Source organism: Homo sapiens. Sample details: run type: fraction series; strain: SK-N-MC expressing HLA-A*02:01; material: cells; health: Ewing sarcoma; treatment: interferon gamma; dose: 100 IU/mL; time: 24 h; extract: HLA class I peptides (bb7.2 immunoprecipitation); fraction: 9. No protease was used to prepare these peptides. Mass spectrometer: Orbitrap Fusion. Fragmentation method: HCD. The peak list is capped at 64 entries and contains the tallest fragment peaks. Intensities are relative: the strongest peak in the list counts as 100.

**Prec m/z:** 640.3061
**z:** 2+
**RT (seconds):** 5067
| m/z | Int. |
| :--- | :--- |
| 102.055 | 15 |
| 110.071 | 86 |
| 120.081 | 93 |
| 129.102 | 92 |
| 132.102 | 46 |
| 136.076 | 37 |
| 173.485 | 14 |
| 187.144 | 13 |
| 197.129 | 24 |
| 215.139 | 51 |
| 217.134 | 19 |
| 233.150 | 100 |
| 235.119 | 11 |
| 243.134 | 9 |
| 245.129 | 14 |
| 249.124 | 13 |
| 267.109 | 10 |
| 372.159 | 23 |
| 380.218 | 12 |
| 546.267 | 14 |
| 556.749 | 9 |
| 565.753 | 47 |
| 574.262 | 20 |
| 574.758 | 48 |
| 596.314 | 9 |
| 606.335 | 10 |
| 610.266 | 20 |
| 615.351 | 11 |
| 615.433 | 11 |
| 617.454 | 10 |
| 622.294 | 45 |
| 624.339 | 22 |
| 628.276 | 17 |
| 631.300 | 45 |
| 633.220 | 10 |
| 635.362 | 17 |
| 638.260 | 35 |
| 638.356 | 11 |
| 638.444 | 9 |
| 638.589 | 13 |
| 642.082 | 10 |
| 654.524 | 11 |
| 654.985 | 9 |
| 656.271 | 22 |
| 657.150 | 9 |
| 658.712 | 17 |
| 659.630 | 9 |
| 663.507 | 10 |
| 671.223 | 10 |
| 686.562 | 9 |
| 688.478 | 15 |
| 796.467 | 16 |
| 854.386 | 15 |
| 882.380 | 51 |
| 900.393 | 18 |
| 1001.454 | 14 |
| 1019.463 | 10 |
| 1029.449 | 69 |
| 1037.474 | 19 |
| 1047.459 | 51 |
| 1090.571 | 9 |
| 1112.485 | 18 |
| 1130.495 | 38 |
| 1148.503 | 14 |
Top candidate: ELM(+15.99)EHPFFTL, 99%
Mods: oxidation on M3
Chemical formula: C60H86N12O17S
Bonds covered: 5 of 9
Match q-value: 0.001
Protein match: Dual specificity mitogen-activated protein kinase kinase 3 (MAP2K3, P46734)
Stretches of unproven order: E1-L2, M3-H5, P6-F7
Peak annotations: a(1) at 102.055 | imm. H at 110.071 | imm. F at 120.081 | y(1) at 132.102 | a(2) at 215.139 | PF-CO internal at 217.134 | y(2) at 233.150 | HP internal at 235.119 | b(2) at 243.134 | PF internal at 245.129 | FT internal at 249.124 | EH internal at 267.109 | b(3)-H2O at 372.159 | y(3) at 380.218 | b(9)-H2O++ at 565.753 | b(9)++ at 574.758 | y(5) at 624.339 | a(5) at 628.276 | precursor-H2O++ at 631.300 | b(5)-H2O at 638.260 | b(5) at 656.271 | b(7)-H2O at 882.380 | b(7) at 900.393 | y(8)-H2O at 1019.463 | b(8)-H2O at 1029.449 | y(8) at 1037.474 | b(8) at 1047.459 | b(9)-H2O at 1130.495 | b(9) at 1148.503